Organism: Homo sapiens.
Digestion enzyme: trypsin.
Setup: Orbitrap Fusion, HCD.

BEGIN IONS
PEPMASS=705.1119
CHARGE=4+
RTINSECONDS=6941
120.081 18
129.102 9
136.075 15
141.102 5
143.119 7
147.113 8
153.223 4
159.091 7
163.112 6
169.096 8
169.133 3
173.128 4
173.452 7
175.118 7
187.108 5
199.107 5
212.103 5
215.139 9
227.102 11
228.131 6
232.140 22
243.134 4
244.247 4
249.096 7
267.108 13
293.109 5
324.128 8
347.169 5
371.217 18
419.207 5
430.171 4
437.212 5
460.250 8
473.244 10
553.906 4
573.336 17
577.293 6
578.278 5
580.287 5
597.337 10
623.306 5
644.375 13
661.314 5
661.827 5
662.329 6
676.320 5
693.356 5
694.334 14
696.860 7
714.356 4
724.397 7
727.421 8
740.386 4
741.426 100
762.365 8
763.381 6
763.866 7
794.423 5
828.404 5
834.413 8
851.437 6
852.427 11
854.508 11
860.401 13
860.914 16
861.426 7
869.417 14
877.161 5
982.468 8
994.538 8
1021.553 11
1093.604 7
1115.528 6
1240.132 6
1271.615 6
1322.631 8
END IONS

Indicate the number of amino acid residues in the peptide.
Peptide length = 25 residues.

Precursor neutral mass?
2816.418 Da, found by subtracting 1.00728 from the m/z and multiplying the difference by 4.

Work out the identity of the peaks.
F immonium: 120.081
int(AP-CO): 141.102
W immonium: 159.091
int(AP): 169.096
y1: 175.118
int(PE-CO): 199.107
int(PN): 212.103
int(EI-CO): 215.139
int(PE): 227.102
y2: 232.140
int(EI): 243.134
b2-H2O: 249.096
b2: 267.108
b3: 324.128
y3: 347.169
y7²⁺: 371.217
b4-H2O: 419.207
b4: 437.212
y4: 460.250
y5: 573.336
b10²⁺: 578.278
y6: 644.375
b6-H2O: 676.320
b6: 694.334
y7-NH3: 724.397
y7: 741.426
b13²⁺: 763.866
y21³⁺: 794.423
y8: 854.508
b15-H2O²⁺: 860.401
b15-NH3²⁺: 860.914
b15²⁺: 869.417
b17²⁺: 982.468

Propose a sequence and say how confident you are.
EHGLWAPNLHFHSPNPEIPALLDGR
Assignment confidence: 99%

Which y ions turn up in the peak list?
y1, y2, y3, y4, y5, y6, y7, y8 and y21.

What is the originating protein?
Fatty acid synthase (FASN, P49327), residues 349 to 373.

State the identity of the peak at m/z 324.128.
Ion: b3. m/z: 324.128. Corresponds to the first 3 residues (EHG), charge 1+.